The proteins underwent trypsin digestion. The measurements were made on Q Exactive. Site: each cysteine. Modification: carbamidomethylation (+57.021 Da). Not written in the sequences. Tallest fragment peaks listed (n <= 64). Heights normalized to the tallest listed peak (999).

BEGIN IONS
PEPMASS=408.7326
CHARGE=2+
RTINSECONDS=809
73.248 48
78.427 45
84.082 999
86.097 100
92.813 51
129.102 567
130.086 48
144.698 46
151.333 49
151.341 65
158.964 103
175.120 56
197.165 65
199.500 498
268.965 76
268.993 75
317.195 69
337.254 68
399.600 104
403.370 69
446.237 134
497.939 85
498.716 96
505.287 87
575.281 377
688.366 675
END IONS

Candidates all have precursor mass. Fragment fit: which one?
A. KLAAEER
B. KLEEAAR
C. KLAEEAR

Choose B, KLEEAAR. Per candidate, the matched b and y ions number 3 for A, 5 for B and 3 for C.

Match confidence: 99%
Annotated peaks:
84.082 → immonium K-NH3
688.366 → y6
575.281 → y5
446.237 → y4
86.097 → immonium L/I
317.195 → y3
175.120 → y1